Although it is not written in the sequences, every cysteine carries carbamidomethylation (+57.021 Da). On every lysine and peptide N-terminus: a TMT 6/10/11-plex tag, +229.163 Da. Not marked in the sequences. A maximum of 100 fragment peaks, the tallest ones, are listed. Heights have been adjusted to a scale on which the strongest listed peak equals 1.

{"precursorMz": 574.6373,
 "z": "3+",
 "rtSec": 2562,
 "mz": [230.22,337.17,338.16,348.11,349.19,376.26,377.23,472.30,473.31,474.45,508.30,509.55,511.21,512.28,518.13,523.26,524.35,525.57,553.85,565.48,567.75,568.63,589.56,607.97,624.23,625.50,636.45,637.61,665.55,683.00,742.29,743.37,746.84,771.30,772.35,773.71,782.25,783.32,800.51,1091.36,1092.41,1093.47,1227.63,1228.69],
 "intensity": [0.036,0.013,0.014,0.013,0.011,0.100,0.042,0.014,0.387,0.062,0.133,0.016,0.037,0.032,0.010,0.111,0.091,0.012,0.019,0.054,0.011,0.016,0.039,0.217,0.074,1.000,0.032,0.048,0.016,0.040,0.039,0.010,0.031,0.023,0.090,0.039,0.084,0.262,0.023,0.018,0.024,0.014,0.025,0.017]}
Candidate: YDGLVGMFDPK, carrying a sodium ion in place of a proton (+21.982 Da) at an undetermined site, probability 0.90
Observed mass: 1720.890 Da
Annotated peaks:
376.26 y1
473.31 y2
508.30 b2
523.26 y7++
565.48 b3
607.97 y9++
625.50 b9++

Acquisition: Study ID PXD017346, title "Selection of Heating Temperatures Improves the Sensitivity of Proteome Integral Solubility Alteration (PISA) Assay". The sample originates from Homo sapiens. Conditions of this sample: material: cell line lysate. Enzyme: trypsin. The instrument was Orbitrap Fusion, and the fragmentation method was CID. MS2 resolution: low (0.5 m/z tolerance).